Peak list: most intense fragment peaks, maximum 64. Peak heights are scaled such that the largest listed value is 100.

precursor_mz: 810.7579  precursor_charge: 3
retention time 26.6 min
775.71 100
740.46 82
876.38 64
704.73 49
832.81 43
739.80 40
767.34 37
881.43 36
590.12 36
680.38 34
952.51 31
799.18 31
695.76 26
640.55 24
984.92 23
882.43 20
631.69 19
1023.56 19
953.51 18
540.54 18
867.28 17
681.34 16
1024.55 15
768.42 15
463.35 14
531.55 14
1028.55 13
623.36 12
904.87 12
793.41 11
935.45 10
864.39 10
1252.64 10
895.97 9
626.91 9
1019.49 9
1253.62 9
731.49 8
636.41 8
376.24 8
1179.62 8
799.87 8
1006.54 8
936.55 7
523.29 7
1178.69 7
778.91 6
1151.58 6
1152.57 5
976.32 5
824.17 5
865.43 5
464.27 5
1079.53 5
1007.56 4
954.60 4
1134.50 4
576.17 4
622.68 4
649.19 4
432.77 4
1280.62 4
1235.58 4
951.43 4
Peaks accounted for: {"y1": 376.24, "y2": 463.35, "y3": 623.36, "y4": 680.38, "y5": 767.34, "y6": 881.43, "y7": 952.51, "y8": 1023.56, "y9": 1151.58, "y10": 1252.64, "y10++": 626.91, "b3": 523.29, "b4": 636.41, "b7++": 432.77, "b8": 951.43, "b9": 1079.53, "b9++": 540.54, "b10": 1178.69, "b10++": 590.12, "b11++": 640.55, "b12++": 704.73, "b13++": 739.80, "b14++": 775.71, "b15++": 832.81, "b16++": 876.38, "b17++": 904.87, "b18++": 984.92, "y7-NH3": 935.45, "y8-NH3": 1006.54, "y9-NH3": 1134.50, "y10-NH3": 1235.58, "y6-NH3 or b7": 864.39, "b19-NH3++ or b19-H2O++": 1019.49, "y2 13C": 464.27, "y4 13C": 681.34, "y5 13C": 768.42, "y6 13C": 882.43, "y7-NH3 13C": 936.55, "y7 13C": 953.51, "y8-NH3 13C": 1007.56, "y8 13C": 1024.55, "y9 13C": 1152.57, "y10 13C": 1253.62}
Best candidate: [+229.1629]-GHVLGNGSQVTQAANSGC[+57.0215]SK[+229.1629]
P(correct): 0.99
Other contenders: n/a
PTMs: a TMT 6/10/11-plex tag on the N-terminus, carbamidomethylation on C18 and a TMT 6/10/11-plex tag on K20
Monoisotopic mass: 2429.2487 Da
Precursor error: +1.3 ppm
Intensity explained: 74%
Cleavages seen: 15 of 19
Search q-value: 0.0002
Neutral mass: 2429.252 Da
Residues the ladder does not order: G1-V3, G5-G7

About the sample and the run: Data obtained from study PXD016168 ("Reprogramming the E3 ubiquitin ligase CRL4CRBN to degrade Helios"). Source species: Homo sapiens. Experimental condition: run type: fraction series; strain: Jurkat; material: cells; health: T-cell acute lymphoblastic leukemia cell line; time: 4 hours; tmt channels: vehicle (DMSO) x3, ALV1 1 µM, ALV2 1 µM; fraction: 9. The protease used was trypsin. Note that the data were acquired on Orbitrap Fusion Lumos with CID fragmentation. Fragment m/z values are accurate only to about 0.5.